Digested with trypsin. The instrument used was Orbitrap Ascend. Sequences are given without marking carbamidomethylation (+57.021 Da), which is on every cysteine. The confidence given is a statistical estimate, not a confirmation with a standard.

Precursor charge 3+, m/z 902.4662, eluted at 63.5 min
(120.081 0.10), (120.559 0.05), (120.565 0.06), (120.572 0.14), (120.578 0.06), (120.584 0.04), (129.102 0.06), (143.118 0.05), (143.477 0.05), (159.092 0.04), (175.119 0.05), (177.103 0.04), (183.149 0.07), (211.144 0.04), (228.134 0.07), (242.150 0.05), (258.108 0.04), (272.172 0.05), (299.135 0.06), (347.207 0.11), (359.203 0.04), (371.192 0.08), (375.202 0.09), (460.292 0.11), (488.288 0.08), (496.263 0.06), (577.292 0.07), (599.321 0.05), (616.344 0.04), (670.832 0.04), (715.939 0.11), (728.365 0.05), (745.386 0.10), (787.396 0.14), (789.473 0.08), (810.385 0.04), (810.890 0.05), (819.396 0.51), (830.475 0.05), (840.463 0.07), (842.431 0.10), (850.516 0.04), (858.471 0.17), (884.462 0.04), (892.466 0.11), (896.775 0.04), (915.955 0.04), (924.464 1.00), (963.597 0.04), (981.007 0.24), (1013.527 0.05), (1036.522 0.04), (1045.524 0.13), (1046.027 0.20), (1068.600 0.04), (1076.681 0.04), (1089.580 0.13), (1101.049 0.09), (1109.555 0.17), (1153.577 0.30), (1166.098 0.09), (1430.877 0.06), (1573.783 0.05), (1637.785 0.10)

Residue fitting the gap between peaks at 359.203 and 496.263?
gap=137.060; residue=histidine (H); residue mass=137.059

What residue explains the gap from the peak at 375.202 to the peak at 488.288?
A difference of 113.086 is observed; it matches leucine or isoleucine (L/I), residue mass 113.084.

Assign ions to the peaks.
175.119: y1
272.172: y2
359.203: y3
496.263: y4
842.431: y7
1153.577: y10
577.292: y10²⁺
1637.785: y14
819.396: y14²⁺
924.464: y16²⁺
981.007: y17²⁺
1045.524: y18²⁺
1109.555: y19²⁺
1166.098: y20²⁺
228.134: b3
375.202: b4
488.288: b5
616.344: b6
745.386: b7
858.471: b8
1068.600: b10
1089.580: y10-CH4SO
1573.783: y14-CH4SO
787.396: y14-CH4SO²⁺
810.385: y14-H2O²⁺
810.890: y14-NH3²⁺
892.466: y16-CH4SO²⁺
915.955: y16-NH3²⁺
1013.527: y18-CH4SO²⁺
1036.522: y18-H2O²⁺
1101.049: y19-NH3²⁺
599.321: b6-NH3
728.365: b7-NH3
840.463: b8-H2O
143.118: a2
347.207: a4
460.292: a5
830.475: a8
183.149: internal IP-CO
211.144: internal IP
242.150: internal LQ
258.108: internal QE
299.135: internal PSN
371.192: internal LQE
120.081: F immonium
159.092: W immonium
1046.027: y18²⁺ isotope

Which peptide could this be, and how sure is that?
GLGFLQEIPIPSNWPVDAM(ox)KHSPR
Assignment confidence: confident, 99%
Not ruled out: none close

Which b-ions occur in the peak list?
b3, b4, b5, b6, b7, b8 and b10.